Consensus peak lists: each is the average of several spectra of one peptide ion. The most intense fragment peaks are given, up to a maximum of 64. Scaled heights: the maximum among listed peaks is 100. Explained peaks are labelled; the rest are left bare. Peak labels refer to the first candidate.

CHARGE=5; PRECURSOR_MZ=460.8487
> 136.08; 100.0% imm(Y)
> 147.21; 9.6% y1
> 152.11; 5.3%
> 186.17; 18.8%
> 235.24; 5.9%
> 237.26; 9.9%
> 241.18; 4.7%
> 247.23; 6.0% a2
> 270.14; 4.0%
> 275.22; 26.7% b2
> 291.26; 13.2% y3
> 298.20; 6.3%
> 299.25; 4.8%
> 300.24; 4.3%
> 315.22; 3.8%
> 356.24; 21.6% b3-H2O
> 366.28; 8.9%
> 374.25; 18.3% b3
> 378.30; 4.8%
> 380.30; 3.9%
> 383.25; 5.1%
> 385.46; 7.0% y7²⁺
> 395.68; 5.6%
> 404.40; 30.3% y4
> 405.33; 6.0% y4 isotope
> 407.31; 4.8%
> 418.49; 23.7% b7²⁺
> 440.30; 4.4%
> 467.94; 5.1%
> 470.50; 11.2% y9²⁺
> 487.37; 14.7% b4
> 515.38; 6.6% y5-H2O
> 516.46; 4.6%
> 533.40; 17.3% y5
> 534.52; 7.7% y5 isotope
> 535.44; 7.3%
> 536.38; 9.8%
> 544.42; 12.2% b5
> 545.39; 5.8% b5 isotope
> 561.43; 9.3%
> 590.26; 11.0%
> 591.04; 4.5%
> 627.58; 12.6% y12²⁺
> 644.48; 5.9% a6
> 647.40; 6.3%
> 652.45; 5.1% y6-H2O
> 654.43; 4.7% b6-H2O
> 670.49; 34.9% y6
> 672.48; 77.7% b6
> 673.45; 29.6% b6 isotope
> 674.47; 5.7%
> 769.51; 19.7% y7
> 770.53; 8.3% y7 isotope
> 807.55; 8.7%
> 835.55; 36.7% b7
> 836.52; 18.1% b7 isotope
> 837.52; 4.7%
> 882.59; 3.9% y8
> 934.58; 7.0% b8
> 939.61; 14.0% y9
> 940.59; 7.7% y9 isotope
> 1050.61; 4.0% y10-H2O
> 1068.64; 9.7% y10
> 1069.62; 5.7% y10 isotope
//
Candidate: HHVIGQYVIGQEGLVHELGSK (very strong, 99%)
Mods: none
Formula: C103H162N30O30
Calculated monoisotopic mass: 2299.2073 Da
Matched intensity: 78%

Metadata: Species: Zea mays. Fragmentation was carried out by HCD. The fragment scans are low resolution (about ±0.5 m/z).